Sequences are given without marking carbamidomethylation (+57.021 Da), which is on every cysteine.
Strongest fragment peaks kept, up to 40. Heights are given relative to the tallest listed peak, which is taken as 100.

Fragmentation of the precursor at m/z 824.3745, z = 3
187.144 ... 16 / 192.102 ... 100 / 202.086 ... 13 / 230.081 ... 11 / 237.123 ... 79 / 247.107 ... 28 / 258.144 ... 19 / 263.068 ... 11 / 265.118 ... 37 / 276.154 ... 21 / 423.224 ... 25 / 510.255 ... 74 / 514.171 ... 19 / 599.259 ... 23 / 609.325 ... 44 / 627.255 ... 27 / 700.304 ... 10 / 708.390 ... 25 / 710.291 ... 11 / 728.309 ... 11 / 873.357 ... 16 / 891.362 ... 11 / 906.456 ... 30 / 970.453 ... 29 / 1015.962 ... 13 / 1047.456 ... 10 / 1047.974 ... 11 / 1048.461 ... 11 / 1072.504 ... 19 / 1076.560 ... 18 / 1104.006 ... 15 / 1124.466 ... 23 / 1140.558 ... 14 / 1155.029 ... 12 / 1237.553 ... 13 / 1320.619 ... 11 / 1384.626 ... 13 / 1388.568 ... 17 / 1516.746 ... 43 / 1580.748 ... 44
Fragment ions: a(2) at 237.123, b(2)-18 at 247.107, y(2)-18 at 258.144, internal-M(+15.99)D at 263.068, b(2) at 265.118, y(2) at 276.154, y(3) at 423.224, y(4) at 510.255, internal-DCTH at 514.171, y(5) at 609.325, y(6) at 708.390, b(7)-18 at 873.357, b(7) at 891.362, y(8)-64 at 906.456, y(8) at 970.453, y(18)^2 at 1047.456, y(10)-64 at 1076.560, y(19)^2 at 1104.006, y(10) at 1140.558, y(12) at 1384.626, b(12) at 1388.568, y(14)-64 at 1516.746, y(14) at 1580.748
Assignment: YTIDCTHPVEDGIM(+15.99)DVVSFEK
Posterior probability: 0.99
Mods: oxidation on M14; Elemental formula: C107H163N25O38S2; Theoretical neutral mass: 2470.1032 Da; Matched intensity: 66%; Bonds covered: 12 of 20; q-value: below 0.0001; Protein match: Large ribosomal subunit protein eL22 (MEDL_2875, A0A8S3PTP6); Residues: 103-123; Taxon: Mytilus edulis; Precursor neutral mass: 2470.102 Da; Order taken from the database: Y1-T2, D4-H7, P8-V9, E10-D11, M14-D15, E20-K21

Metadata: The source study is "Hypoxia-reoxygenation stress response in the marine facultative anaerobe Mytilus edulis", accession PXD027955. Sample organism: Mytilus edulis. Proteolysis: trypsin. Run on Q Exactive.